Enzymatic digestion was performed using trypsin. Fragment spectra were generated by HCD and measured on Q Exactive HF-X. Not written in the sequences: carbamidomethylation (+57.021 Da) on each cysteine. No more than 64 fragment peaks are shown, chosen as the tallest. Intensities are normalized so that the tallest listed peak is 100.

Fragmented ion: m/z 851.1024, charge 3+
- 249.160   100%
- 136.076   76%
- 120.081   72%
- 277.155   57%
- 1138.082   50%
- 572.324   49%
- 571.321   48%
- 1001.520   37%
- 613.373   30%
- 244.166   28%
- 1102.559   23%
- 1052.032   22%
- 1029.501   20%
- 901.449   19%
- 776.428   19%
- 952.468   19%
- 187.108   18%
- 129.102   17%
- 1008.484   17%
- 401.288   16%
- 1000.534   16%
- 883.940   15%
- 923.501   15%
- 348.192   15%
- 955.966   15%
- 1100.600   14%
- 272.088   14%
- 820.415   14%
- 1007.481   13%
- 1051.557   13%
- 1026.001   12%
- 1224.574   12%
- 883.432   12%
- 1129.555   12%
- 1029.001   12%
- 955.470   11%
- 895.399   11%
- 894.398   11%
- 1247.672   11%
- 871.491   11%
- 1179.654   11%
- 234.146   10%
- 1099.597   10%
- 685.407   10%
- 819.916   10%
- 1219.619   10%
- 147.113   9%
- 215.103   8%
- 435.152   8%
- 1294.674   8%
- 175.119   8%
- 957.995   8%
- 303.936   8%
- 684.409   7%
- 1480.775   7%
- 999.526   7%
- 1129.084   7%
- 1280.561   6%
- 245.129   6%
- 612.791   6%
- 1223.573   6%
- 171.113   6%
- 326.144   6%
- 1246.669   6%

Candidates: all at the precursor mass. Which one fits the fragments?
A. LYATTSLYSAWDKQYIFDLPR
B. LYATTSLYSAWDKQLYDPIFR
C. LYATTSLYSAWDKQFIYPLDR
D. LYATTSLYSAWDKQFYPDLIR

D
Looking at matched b and y ions, we get 16 for A, 16 for B, 17 for C and 19 for D.

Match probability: 99%
Explained peaks:
175.119  y1
401.288  y3
613.373  y5
776.428  y6
923.501  y7
1051.557  y8
1179.654  y9
1294.674  y10
1480.775  y11
819.916  y13++
901.449  y14++
957.995  y15++
1001.520  y16++
1052.032  y17++
1102.559  y18++
1138.082  y19++
1219.619  y20++
277.155  b2
348.192  b3
1129.084  y19-H2O++
1129.555  y19-NH3++
249.160  a2
120.081  imm F
136.076  imm Y
820.415  y13++ isotope